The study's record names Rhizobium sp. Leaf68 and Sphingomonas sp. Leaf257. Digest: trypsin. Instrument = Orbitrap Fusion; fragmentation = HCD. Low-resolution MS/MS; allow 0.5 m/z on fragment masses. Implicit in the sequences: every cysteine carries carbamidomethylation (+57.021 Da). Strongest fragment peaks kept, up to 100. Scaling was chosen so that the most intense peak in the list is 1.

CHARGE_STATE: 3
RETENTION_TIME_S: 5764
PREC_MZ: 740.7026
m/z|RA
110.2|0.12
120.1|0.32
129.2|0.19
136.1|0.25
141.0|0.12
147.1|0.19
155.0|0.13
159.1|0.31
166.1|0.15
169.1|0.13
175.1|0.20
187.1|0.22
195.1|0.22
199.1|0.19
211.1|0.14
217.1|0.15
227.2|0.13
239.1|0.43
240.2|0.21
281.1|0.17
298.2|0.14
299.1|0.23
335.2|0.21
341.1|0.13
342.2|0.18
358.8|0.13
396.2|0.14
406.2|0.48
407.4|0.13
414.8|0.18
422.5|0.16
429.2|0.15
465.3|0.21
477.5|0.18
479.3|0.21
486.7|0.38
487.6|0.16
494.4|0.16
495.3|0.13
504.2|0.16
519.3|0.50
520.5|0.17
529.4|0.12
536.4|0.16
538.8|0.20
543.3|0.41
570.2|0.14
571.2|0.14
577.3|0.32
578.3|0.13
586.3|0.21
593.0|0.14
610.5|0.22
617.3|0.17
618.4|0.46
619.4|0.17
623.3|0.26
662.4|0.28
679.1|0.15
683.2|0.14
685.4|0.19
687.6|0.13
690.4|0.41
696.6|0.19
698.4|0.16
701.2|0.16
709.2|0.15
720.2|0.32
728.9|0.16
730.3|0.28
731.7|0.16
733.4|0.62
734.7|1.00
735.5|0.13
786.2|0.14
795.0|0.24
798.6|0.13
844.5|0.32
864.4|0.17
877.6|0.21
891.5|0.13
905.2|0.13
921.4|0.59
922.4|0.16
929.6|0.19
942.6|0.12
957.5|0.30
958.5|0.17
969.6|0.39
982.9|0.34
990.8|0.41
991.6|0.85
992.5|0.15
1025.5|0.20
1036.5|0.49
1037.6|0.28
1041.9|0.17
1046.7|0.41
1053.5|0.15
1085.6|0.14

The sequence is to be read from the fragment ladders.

Charge 3+ and m/z 740.7026 put the neutral mass of the precursor at 2219.086 Da.

y ladder from the C-terminus, baseline water + proton = 19.018:
y1 175.1: +156.1 = R
y2 335.2: +160.1 = C(+57.02)
y3 406.2: +71.0 = A
y4 519.3: +113.1 = L/I
y5 618.4: +99.1 = V
y6 733.4: +115.0 = D
y7 864.4: +131.0 = M
y8 921.4: +57.0 = G
y9 1036.5: +115.1 = D
Intact peptide (MH+) less the final y ion: 1183.6 = unidentified residues

b ladder (N-terminus first), start = proton (1.007):
b? 187.1: +186.1 = possibly W, or A + D, or E + G, or S + V (order not shown)
b? 577.3: +390.2 = unidentified residues
b? 690.4: +113.1 = L/I
b? 844.5: +154.1 = possibly G + P (order not shown)
b? 957.5: +113.0 = L/I
b? 1085.6: +128.1 = K/Q

Given the precursor mass, the b ion at 1085.6 and the y ion at 1036.5 break bonds that are 99.0 apart: V

From these steps alone: <186.1><390.2>L<154.1>L(K/Q)VDGMDVLACR. Mass does not tell L from I, so L stands for either.

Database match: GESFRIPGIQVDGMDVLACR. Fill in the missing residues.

The gap of 186.1 is GE, calculated 186.064.
The gap of 390.2 is SFR, calculated 390.202.
The gap of 154.1 is PG, calculated 154.074.
Its calculated mass is 2219.083 Da, and the precursor gives 2219.086.

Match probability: 0.99
Marked peaks: 120.1 [imm F], 159.1 [a2], 169.1 [b2-18], 175.1 [y1], 187.1 [b2], 335.2 [y2], 406.2 [y3], 479.3 [b9^2], 519.3 [y4], 520.5 [y4 M+1], 543.3 [b10^2], 577.3 [b5], 578.3 [b5 M+1], 593.0 [b11^2], 618.4 [y5], 619.4 [y5 M+1], 690.4 [b6], 733.4 [y6], 734.7 [precursor-18^3], 844.5 [b8], 864.4 [y7], 921.4 [y8], 922.4 [y8 M+1], 929.6 [a9], 957.5 [b9], 958.5 [b9 M+1], 1036.5 [y9], 1037.6 [y9 M+1], 1085.6 [b10]